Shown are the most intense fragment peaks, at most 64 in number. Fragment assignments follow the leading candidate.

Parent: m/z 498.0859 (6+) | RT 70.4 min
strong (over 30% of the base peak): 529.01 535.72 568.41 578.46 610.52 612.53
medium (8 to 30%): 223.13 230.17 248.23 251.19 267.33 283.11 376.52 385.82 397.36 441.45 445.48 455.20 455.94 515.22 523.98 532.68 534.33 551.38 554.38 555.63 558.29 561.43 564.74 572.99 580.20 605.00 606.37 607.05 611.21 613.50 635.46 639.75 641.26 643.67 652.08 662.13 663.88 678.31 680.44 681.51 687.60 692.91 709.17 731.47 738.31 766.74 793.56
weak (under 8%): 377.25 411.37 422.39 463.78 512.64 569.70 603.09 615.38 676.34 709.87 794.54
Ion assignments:
422.39 y3
551.38 y4
680.44 y5
793.56 y6
612.53 y10(2+)
676.34 y11(2+)
610.52 y15(3+)
529.01 b8(2+)
578.46 b9(2+)
652.08 b10(2+)
641.26 b5-H2O
283.11 a2
534.33 y4-NH3 or a4
Top candidate: FYNHPLHFVFNDTKLDAMLEEFKK - 99%
Modified residues: none; Formula: C141H203N33O37S; Mass error: -0.7 ppm; Matched intensity: 29%; Backbone bonds with an ion: 9 of 23; Measured neutral mass: 2982.472 Da; Order not fixed by the main ion series: F1-F8, N11-T13, L15-M18, F22-K24

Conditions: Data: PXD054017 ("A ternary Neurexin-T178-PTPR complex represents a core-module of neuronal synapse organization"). Species in the dataset: Mus musculus and Rattus norvegicus. Experimental condition: material: brain membrane fraction; genotype: NRX3 knockout; treatment: affinity purification with anti-NRX3; method: Orbitrap Elite, CID top10. Cleaved with trypsin. Fragmented by CID. Fragments were measured at unit resolution, so match them within 0.5 m/z.